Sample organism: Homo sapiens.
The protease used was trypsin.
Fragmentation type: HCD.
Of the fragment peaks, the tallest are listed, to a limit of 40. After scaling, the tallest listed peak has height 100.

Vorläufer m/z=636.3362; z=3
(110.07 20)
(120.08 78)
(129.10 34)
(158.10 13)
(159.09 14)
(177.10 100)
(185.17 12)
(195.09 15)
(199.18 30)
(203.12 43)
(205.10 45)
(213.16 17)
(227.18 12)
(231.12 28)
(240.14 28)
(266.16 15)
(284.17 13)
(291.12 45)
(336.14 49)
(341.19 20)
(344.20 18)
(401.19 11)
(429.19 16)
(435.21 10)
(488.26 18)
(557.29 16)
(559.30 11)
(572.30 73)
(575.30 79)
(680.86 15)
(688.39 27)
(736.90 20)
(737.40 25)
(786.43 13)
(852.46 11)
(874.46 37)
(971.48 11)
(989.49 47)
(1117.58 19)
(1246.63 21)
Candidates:
1. GFMVLIEKDWISFGHK 0.99
PTMs: none
Formula: C91H135N21O22S
Calculated monoisotopic mass: 1905.9811 Da
Fragment ions: y2 at 284.17, y3 at 341.19, y4 at 488.26, y5 at 575.30, y6 at 688.39, y7 at 874.46, y8 at 989.49, y9 at 1117.58, y10 at 1246.63, y12 2+ at 736.90, y13 2+ at 786.43, b2 at 205.10, b3 at 336.14, b4 at 435.21, y1-H2O at 129.10, y2-H2O at 266.16, y5-H2O at 557.29, y8-H2O at 971.48, a2 at 177.10, int. VL-CO at 185.17, int. GH at 195.09, int. LI-CO at 199.18, int. MV-CO at 203.12, int. VL at 213.16, int. LI at 227.18, int. MV at 231.12, int. MVL at 344.20, int. SFGH at 429.19, imm H at 110.07, imm F at 120.08, imm W at 159.09, y12 2+ iso1 at 737.40